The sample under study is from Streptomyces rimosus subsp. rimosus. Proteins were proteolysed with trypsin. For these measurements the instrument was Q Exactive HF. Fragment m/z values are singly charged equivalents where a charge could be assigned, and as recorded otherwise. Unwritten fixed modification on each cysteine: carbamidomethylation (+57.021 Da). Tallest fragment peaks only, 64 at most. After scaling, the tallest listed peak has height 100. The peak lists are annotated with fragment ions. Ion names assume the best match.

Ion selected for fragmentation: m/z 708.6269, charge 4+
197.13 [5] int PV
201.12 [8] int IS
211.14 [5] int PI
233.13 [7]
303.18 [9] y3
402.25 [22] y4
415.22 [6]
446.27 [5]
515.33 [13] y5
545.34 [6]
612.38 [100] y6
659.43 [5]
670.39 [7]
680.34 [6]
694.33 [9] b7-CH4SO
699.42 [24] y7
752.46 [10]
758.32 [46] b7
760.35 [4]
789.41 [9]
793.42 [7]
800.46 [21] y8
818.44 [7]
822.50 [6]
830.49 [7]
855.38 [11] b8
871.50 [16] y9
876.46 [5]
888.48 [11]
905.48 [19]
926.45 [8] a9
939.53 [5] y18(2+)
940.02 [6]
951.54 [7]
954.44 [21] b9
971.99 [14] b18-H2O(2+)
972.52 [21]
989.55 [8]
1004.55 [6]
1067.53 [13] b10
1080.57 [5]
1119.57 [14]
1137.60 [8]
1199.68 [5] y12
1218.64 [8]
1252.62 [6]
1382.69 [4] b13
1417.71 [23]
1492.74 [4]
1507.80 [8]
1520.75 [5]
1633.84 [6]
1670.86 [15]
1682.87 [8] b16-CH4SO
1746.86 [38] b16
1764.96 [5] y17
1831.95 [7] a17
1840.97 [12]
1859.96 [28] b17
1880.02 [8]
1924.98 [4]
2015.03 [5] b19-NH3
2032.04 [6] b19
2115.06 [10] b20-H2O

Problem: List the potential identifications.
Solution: DGM[Oxidation]RPGQPVLISDHLNLTATSPIVGAR
Match confidence: fairly high, 95%

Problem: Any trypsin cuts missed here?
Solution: None present.

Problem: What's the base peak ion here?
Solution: Ion y6 is the peak at m/z 612.38: the last 6 residues (PIVGAR), charge 1+.